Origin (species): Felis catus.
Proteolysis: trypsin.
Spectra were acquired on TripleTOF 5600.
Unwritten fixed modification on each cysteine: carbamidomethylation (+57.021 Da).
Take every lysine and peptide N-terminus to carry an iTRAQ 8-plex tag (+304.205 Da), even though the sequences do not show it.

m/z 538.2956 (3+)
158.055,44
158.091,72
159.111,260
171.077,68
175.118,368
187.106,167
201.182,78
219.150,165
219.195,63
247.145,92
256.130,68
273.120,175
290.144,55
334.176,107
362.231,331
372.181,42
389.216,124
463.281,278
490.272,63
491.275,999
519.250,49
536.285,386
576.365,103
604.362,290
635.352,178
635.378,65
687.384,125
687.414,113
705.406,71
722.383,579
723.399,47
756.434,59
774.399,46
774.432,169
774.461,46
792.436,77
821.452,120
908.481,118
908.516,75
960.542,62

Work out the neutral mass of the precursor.
Neutral mass = 3 × (m/z − 1.00728) = 1611.865 Da.

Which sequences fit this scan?
GELTSVSVFVDR (firm, 99%)

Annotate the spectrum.
y1 = 175.118, y2 = 290.144, y3 = 389.216, y4 = 536.285, y5 = 635.352, y6 = 722.383, y7 = 821.452, y8 = 908.481, b1 = 362.231, b2 = 491.275, b3 = 604.362, b4 = 705.406, b5 = 792.436, y1-NH3 = 158.091, y2-NH3 = 273.120, y3-NH3 = 372.181, y4-NH3 = 519.250, b5-H2O = 774.432, b7-H2O = 960.542, a2 = 463.281, a3 = 576.365, internal-SV-CO = 159.111, internal-SV = 187.106, internal-VF-CO = 219.150, internal-VF = 247.145, internal-SVF = 334.176

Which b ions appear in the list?
b1, b2, b3, b4 and b5.

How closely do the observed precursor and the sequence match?
m/z (calc) = 538.2998; error = -7.8 ppm.

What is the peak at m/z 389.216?
The ion y3 accounts for m/z 389.216: the last 3 residues (VDR), charge 1+.

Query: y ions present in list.
y1, y2, y3, y4, y5, y6, y7 and y8.